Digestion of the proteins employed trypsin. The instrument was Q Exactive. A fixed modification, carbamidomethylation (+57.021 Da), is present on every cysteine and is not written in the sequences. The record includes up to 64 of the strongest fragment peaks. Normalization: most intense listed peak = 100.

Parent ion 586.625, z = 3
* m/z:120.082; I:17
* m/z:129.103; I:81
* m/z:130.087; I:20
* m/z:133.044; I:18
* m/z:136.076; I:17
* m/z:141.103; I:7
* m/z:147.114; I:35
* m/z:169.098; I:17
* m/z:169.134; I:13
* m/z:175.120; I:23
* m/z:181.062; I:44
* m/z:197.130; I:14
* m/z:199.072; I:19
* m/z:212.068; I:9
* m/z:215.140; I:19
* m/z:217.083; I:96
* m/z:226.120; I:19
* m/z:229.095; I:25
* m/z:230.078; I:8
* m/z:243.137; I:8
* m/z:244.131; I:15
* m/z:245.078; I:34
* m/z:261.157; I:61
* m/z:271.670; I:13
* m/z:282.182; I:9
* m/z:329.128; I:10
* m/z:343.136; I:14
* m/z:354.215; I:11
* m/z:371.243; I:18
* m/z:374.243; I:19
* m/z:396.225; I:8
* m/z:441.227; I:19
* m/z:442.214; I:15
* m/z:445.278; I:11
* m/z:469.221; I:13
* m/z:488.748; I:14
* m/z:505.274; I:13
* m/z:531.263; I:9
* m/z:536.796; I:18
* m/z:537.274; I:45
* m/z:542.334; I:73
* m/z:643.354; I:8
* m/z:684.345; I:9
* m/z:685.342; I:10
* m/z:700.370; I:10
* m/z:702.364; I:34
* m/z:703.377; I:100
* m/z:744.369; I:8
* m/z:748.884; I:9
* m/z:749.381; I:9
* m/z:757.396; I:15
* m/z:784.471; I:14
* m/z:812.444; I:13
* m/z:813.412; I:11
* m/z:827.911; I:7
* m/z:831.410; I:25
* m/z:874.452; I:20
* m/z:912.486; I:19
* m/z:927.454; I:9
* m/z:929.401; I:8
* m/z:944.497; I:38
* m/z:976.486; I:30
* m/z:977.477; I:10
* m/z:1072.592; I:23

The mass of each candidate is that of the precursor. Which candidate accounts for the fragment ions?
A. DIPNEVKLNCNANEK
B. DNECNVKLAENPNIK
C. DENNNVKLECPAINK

Answer: C

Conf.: 99%
Fragment annotation:
m/z 129.103: y1-H2O
m/z 130.087: y1-NH3
m/z 133.044: C(cam) immonium
m/z 141.103: int. PA-CO
m/z 147.114: y1
m/z 169.098: int. PA
m/z 215.140: int. LE-CO
m/z 217.083: a2
m/z 229.095: int. NN
m/z 243.137: int. LE
m/z 244.131: y2-NH3
m/z 245.078: b2
m/z 261.157: y2
m/z 271.670: y5 2+
m/z 282.182: int. PAI
m/z 329.128: int. CPA
m/z 343.136: int. NNN
m/z 374.243: y3
m/z 396.225: int. PAIN
m/z 442.214: int. CPAI
m/z 445.278: y4
m/z 531.263: int. KLEC
m/z 536.796: y9 2+
m/z 542.334: y5
m/z 643.354: y11 2+
m/z 685.342: y6-NH3
m/z 700.370: y12 2+
m/z 702.364: y6
m/z 748.884: y13-NH3 2+
m/z 749.381: y13-NH3 2+ 13C
m/z 757.396: y13 2+
m/z 813.412: y14-NH3 2+
m/z 831.410: y7
m/z 927.454: b8
m/z 944.497: y8
m/z 1072.592: y9